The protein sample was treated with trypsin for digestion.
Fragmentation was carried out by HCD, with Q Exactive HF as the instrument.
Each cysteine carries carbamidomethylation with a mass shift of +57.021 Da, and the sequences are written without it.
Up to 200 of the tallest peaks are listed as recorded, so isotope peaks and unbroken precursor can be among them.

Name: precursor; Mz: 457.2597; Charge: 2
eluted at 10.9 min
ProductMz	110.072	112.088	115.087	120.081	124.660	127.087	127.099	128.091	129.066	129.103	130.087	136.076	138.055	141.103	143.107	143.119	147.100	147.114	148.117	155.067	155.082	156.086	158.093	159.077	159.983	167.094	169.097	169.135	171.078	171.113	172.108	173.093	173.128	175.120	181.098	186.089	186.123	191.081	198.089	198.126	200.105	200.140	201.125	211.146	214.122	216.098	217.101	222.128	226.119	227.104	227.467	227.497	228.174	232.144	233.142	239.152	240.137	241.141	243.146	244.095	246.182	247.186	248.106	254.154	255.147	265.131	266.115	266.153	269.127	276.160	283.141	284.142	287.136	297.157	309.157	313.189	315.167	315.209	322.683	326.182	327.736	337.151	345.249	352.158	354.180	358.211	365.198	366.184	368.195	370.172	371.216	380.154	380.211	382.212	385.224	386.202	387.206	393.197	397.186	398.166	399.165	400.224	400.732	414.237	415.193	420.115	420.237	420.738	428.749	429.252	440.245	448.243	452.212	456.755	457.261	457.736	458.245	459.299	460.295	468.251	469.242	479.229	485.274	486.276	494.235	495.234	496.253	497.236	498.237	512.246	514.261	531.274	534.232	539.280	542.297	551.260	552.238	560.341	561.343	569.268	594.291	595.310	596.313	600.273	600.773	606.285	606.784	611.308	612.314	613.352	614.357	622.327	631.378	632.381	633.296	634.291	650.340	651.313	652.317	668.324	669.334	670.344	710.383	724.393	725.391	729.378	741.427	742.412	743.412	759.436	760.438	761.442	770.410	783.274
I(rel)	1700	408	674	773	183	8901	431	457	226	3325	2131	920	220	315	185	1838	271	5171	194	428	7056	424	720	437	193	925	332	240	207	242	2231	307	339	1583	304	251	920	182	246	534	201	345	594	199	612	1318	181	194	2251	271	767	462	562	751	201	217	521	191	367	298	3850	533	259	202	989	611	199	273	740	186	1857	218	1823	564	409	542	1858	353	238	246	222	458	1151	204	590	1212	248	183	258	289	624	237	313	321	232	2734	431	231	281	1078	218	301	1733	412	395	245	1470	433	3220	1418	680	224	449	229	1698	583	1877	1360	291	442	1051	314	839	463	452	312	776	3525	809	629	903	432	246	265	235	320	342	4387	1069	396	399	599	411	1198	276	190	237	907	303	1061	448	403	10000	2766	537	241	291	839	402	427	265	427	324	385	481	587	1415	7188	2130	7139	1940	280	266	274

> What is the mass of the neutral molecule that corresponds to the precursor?
M = (m/z − 1.00728) × 2 = 912.505 Da.

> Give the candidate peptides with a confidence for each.
GPQATNVVK
Estimated probability: 0.99

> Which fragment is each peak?
631.378 = y6; 127.087 = a2; 742.412 = y7-NH3; 759.436 = y7; 155.082 = b2; 147.114 = y1; 560.341 = y5; 246.182 = y2; 129.103 = y1-H2O; 428.749 = y8²⁺; 632.381 = y6 13C; 386.202 = ATNV internal; 226.119 = PQ internal; 172.108 = QA-CO internal; 130.087 = y1-NH3; 743.412 = y7-NH3 13C; 760.438 = y7 13C; 315.167 = TNV internal; 283.141 = b3; 287.136 = ATN internal; 457.261 = prec²⁺; 420.237 = y8-NH3²⁺; 429.252 = y8²⁺ 13C; 741.427 = y7-H2O; 459.299 = y4; 216.098 = TN internal; 345.249 = y3; 561.343 = y5 13C; 255.147 = a3; 651.313 = b7-NH3; 269.127 = ATN-H2O internal; 512.246 = PQATN internal; 371.216 = y7-H2O²⁺; 265.131 = b3-H2O; 354.180 = b4; 297.157 = PQA internal; 313.189 = NVV internal; 198.126 = PQ-CO internal; 247.186 = y2 13C; 337.151 = b4-NH3; 128.091 = a2 13C; 420.738 = y8-NH3²⁺ 13C; 387.206 = ATNV internal 13C; 156.086 = b2 13C; 414.237 = TNVV internal; 652.317 = b7-NH3 13C; 569.268 = b6; 415.193 = QATN internal; 552.238 = b6-NH3; 551.260 = b6-H2O; 173.093 = AT internal; 761.442 = y7 13C2; 198.089 = TN-H2O internal; 326.182 = a4; 284.142 = b3 13C; 200.105 = QA internal; 266.115 = b3-NH3; 148.117 = y1 13C; 217.101 = TN internal 13C

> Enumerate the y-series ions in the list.
y1, y2, y3, y4, y5, y6, y7 and y8.